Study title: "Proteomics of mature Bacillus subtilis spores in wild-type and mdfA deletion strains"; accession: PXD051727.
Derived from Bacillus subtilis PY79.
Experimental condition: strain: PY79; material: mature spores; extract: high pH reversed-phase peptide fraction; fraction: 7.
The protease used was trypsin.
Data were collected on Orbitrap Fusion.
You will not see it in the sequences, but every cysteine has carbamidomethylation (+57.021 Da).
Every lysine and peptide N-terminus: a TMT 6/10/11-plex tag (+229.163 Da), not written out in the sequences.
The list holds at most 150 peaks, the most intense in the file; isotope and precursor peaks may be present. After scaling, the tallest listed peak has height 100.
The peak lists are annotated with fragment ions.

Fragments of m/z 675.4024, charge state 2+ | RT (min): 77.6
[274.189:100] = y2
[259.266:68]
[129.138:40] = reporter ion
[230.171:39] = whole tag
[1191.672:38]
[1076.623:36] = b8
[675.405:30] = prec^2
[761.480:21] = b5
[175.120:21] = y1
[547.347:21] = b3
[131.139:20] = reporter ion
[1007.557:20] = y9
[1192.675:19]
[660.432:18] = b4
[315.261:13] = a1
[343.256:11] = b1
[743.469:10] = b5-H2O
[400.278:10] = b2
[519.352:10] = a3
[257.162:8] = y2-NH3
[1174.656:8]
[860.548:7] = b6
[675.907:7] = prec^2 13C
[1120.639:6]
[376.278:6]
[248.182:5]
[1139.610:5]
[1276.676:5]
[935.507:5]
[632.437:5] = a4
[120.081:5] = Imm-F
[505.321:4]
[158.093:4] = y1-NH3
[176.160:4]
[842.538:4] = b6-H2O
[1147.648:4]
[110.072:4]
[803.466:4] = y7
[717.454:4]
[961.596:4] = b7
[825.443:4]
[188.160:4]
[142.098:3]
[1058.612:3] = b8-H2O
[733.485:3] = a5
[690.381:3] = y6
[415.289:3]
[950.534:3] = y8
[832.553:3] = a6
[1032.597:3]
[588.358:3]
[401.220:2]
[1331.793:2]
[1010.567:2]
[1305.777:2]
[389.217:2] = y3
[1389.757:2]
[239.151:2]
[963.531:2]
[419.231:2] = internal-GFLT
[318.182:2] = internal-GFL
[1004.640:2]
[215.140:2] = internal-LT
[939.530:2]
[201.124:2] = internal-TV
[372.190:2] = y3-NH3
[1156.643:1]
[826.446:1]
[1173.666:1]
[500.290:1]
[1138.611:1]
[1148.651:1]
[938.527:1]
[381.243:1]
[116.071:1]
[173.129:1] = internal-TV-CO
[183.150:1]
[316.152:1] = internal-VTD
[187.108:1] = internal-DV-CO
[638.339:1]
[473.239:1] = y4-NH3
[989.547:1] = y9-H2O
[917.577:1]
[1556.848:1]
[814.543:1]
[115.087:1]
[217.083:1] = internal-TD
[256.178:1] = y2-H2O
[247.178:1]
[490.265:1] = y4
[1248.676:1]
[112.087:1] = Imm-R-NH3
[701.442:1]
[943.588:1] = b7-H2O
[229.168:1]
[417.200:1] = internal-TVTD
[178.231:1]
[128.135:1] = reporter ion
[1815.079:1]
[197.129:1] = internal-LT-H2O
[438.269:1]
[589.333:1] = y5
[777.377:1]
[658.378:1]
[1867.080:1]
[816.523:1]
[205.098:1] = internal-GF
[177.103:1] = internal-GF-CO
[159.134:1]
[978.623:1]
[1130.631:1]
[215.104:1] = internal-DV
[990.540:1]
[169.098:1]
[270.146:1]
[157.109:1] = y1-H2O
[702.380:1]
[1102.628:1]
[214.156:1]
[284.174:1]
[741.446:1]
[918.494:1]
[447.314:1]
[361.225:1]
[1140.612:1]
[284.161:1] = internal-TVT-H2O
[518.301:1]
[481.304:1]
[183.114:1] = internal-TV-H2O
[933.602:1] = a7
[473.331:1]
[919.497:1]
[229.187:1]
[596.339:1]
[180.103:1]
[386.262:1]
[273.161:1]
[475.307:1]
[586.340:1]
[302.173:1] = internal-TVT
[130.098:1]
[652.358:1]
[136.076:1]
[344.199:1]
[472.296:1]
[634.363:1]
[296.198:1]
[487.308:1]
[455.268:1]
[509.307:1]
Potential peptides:
1) IGFLTVTDVR | 99%
Modified residues: only the fixed ones | Molecular formula: C59[13C]4H105N14[15N]O17 | Precursor error: -1.1 ppm | Share of listed intensity explained: 66% | Protein match: Ribosome-binding factor A (rbfA, P32731) | Location: 29-38 | Organism: Bacillus subtilis | Precursor neutral mass: 1348.790 Da | Stretches of unproven order: none